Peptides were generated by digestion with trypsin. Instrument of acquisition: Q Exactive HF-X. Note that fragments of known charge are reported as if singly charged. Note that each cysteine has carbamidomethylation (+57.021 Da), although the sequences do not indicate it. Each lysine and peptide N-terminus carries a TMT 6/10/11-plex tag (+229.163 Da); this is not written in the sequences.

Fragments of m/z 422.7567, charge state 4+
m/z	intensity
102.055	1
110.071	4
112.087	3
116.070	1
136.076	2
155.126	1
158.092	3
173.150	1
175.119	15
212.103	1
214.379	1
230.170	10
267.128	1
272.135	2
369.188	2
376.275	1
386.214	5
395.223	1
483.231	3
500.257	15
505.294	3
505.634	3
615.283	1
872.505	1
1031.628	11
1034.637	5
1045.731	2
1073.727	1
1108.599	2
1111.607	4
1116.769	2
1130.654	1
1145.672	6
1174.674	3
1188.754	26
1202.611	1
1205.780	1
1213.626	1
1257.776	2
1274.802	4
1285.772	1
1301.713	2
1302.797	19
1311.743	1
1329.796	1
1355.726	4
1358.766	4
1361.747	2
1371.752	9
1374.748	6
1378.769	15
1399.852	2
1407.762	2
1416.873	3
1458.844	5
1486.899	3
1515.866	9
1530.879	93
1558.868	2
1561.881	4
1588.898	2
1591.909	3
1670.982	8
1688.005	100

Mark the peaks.
imm E = 102.055 | imm R-NH3 = 112.087 | y(1)-NH3 = 158.092 | y(1) = 175.119 | intact tag = 230.170 | y(2)-NH3 = 272.135 | y(3)-NH3 = 369.188 | y(3) = 386.214 | y(4)-NH3 = 483.231 | y(4) = 500.257 | y(5) = 615.283 | a(3) = 1045.731 | b(3) = 1073.727 | b(4) = 1188.754 | a(5) = 1274.802 | b(5)-NH3 = 1285.772 | b(5) = 1302.797 | y(7) = 1329.796 | b(6) = 1399.852 | parent = 1688.005

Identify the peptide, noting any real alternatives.
EKKDNPNR (near certain, 99%)

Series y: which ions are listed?
y1, y3, y4, y5 and y7.